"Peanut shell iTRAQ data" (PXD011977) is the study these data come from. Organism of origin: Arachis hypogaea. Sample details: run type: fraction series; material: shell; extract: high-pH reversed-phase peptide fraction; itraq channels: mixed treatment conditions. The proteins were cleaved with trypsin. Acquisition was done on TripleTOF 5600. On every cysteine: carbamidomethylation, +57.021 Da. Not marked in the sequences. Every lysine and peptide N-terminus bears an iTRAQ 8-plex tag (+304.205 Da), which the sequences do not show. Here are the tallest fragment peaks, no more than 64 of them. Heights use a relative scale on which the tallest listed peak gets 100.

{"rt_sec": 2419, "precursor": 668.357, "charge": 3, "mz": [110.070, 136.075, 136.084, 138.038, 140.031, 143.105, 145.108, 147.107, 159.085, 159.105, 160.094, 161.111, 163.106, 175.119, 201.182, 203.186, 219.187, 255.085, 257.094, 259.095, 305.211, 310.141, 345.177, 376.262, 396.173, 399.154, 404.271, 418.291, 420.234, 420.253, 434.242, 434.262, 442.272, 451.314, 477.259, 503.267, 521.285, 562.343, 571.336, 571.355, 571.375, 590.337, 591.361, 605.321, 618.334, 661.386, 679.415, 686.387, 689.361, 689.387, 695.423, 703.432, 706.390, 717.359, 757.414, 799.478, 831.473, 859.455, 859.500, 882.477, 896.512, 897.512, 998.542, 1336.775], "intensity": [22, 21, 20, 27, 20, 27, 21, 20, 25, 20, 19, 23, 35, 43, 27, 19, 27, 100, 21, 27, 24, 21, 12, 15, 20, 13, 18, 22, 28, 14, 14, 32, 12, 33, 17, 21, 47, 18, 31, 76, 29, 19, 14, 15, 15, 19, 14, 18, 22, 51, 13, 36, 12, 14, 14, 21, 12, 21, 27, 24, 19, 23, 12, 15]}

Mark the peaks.
175.119 → y1 +R
571.355 → y5
686.387 → y6 +D
799.478 → y7 +L
896.512 → y8 +P
434.262 → b1 +E
521.285 → b2 +S
618.334 → b3 +P
689.387 → b4 +A
859.500 → b6 +LG
503.267 → b2-H2O
590.337 → a3
661.386 → a4

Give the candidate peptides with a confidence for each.
ESPALGFTPLDPSVLR - almost certain

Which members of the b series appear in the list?
b1, b2, b3, b4 and b6.

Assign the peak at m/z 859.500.
That peak, m/z 859.500, is b6: the first 6 residues (ESPALG), charge 1+.

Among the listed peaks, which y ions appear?
y1, y5, y6, y7 and y8.

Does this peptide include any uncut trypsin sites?
None present.